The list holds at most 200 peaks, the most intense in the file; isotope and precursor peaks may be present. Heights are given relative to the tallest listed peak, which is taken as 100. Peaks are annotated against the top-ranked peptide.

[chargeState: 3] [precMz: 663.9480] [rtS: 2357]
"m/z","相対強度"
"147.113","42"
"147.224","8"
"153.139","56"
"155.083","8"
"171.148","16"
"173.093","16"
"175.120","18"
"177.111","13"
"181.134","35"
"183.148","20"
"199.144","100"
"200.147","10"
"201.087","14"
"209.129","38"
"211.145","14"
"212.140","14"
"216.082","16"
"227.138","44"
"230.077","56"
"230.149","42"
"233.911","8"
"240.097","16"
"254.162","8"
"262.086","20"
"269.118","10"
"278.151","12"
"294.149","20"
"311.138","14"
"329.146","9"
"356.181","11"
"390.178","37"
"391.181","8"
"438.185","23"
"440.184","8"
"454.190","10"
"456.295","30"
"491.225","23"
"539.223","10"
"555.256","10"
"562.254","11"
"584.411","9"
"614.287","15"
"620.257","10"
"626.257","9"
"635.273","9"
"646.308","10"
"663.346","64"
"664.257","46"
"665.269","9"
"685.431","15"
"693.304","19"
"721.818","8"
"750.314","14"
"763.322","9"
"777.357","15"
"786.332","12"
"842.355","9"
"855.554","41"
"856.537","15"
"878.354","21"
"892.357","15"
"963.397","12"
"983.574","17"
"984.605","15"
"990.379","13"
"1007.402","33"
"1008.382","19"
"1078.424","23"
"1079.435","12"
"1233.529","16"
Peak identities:
mz,ion
147.113,y1
199.144,a2
200.147,a2 isotope
209.129,b2-H2O
227.138,b2
278.151,y2
329.146,AEQ internal
356.181,b3
438.185,y3
539.223,y4
693.304,y6-CH4SO
1233.529,b10
Ranking:
1. [Acetyl]-LAEQAERYDDM[Oxidation]ATC[Carbamidomethyl]MK [long shot]

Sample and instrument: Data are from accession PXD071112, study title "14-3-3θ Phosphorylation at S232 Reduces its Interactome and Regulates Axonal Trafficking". The sample derives from Mus musculus. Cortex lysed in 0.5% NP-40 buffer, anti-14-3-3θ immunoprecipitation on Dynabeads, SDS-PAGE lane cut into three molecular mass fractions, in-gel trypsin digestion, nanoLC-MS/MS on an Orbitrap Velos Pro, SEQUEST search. The sample: material: cerebral cortex; genotype: Cre control; sex: female; time: 3 months of age; extract: anti-14-3-3θ immunoprecipitation. Proteolysis: trypsin. Run on LTQ Orbitrap Velos, fragmented with HCD.